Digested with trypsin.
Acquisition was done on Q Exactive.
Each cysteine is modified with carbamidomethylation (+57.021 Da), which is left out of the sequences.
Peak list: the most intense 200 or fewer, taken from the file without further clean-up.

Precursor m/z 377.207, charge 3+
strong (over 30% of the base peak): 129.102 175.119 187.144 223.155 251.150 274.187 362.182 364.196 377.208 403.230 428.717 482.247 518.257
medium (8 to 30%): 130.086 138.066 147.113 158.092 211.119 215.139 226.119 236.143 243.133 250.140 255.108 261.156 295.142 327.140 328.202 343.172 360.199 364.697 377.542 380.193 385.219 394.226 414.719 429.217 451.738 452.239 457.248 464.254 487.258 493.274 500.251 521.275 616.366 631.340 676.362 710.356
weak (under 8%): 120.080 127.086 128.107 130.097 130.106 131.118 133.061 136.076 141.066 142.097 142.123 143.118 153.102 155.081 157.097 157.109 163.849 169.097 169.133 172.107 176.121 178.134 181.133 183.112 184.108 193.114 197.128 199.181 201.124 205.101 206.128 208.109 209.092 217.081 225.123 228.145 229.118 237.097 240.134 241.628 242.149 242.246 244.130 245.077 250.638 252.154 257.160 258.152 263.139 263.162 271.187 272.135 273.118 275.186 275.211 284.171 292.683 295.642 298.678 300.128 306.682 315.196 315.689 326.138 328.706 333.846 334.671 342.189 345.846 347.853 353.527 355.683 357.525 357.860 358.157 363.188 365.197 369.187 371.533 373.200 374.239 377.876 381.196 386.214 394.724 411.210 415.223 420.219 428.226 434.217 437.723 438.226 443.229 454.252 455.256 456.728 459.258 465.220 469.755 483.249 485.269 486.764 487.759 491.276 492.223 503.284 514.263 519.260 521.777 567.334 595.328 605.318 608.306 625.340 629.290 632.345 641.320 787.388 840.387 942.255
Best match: ARDRLDEVR (almost certain)
PTMs: none; Chemical formula: C45H80N18O16; Theoretical neutral mass: 1128.6000 Da; Bond coverage: 8 of 8; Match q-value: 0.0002
Labelled peaks: {"157.109": "y1-H2O+", "158.092": "y1-NH3+", "175.119": "y1+", "176.121": "y1+ M+1", "193.114": "y3-H2O++", "201.124": "int(LD-CO)", "211.119": "b2-NH3+", "217.081": "int(DE-CO)", "228.145": "b2+", "229.118": "int(LD)", "241.628": "b4-NH3++", "245.077": "int(DE)", "250.140": "b4++", "257.160": "y2-NH3+", "272.135": "int(RD)", "274.187": "y2+", "306.682": "b5++", "343.172": "b3+", "353.527": "y8+++", "355.683": "b6-NH3++", "364.196": "b6++", "364.697": "b6++ M+1", "365.197": "b6++ M+2", "371.533": "prec-NH3+++", "377.208": "prec+++", "377.542": "prec+++ M+1", "377.876": "prec+++ M+2", "385.219": "y3-H2O+", "394.226": "y6++", "394.724": "y6++ M+1", "403.230": "y3+", "428.717": "b7++", "429.217": "b7++ M+1", "443.229": "y7-NH3++", "451.738": "y7++", "452.239": "y7++ M+1", "482.247": "b4-NH3+", "483.249": "b4-NH3+ M+1", "500.251": "y4-H2O+", "514.263": "int(RLDE)", "518.257": "y4+", "519.260": "y4+ M+1", "521.275": "y8-NH3++", "521.777": "y8-NH3++ M+1", "595.328": "b5-NH3+", "631.340": "y5+", "632.345": "y5+ M+1", "710.356": "b6-NH3+"}